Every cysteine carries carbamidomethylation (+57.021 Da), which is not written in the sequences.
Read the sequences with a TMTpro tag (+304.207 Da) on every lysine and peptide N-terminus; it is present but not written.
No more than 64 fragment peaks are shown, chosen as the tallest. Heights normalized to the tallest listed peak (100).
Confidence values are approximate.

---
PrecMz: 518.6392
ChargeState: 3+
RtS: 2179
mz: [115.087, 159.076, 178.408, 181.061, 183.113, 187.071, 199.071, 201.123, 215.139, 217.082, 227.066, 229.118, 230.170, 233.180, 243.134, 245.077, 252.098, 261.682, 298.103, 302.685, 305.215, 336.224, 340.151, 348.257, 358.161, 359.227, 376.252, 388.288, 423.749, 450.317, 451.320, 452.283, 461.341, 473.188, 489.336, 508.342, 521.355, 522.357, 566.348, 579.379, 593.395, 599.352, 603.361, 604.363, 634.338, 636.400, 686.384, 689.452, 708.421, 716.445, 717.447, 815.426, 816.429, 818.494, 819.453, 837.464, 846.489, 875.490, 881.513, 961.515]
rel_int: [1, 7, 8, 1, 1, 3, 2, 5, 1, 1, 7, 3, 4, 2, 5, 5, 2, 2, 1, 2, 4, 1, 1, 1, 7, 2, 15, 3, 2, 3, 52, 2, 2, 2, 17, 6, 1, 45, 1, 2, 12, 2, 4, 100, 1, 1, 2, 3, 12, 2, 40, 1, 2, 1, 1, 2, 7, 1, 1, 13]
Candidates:
- AIDLEDAAK: confident
Mods: only the fixed ones
Formula: C56[13C]14H118N12[15N]4O22
Calculated mass: 1552.8958 Da
Precursor error: +0.0 ppm
Explained intensity: 85%
From protein: Succinate--CoA ligase [GDP-forming] subunit beta, mitochondrial (SUCLG2, Q96I99)
Organism: Homo sapiens
Neutral mass: 1552.896 Da
Specificity: one end was not made by the enzyme
Residues the ladder does not order: none
Identified fragments: 159.076: DA-CO internal, 187.071: DA internal, 201.123: ID-CO internal, 215.139: LE-CO internal, 217.082: ED-CO internal, 227.066: ED-H2O internal, 229.118: ID internal, 243.134: LE internal, 245.077: ED internal, 261.682: y2^2+, 305.215: cleaved tag, 340.151: DLE-H2O internal, 348.257: a1, 358.161: DLE internal, 376.252: b1, 451.320: y1, 461.341: a2, 473.188: DLED internal, 489.336: b2, 522.357: y2, 593.395: y3, 604.363: b3, 689.452: a4, 708.421: y4, 717.447: b4, 818.494: a5, 819.453: y5-H2O, 837.464: y5, 846.489: b5, 961.515: b6

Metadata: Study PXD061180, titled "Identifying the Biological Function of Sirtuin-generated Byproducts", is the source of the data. The origin of the sample is Homo sapiens. Conditions of this sample: strain: HCT116; material: cell lysate; extract: soluble fraction after 48-58 °C heat gradient; multiplexed treatments: water control, O-acetyl-ADP-ribose, ADP-ribose, nicotinamide, NAD, AMP (1 mM each). The protease here was trypsin. Mass spectrometer: Orbitrap Fusion Lumos. Fragmentation method: HCD.